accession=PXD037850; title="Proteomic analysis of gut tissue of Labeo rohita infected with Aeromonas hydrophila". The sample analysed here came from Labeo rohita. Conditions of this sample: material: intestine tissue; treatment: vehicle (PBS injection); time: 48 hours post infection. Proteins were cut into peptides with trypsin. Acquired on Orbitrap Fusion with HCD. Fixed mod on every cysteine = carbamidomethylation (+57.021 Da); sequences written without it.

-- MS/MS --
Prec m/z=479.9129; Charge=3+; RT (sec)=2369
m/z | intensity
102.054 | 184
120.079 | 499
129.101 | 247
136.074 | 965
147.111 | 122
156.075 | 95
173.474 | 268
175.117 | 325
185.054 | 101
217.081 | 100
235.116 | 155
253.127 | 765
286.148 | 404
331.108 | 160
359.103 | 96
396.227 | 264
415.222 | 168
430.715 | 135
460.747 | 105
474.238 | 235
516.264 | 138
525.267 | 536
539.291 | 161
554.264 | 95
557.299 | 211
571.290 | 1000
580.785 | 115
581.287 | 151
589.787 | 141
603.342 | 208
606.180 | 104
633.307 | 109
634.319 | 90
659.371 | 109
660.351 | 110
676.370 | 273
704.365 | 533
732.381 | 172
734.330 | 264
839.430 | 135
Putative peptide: RAEVTFYPGNQR, probability 0.90
Mods: none
Chemical formula: C63H96N20O19
Calculated mass: 1436.7161 Da
Intensity explained: 49%
Backbone bonds with an ion: 5 of 11
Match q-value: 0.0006
Observed mass: 1436.717 Da
Marked peaks: E immonium 102.05, F immonium 120.08, Y immonium 136.07, y1+ 175.12, y5++ 286.15, y4+ 474.24, b5-H2O+ 539.29, y5-NH3+ 554.26, b5+ 557.30, y5+ 571.29, a6+ 676.37, b6+ 704.37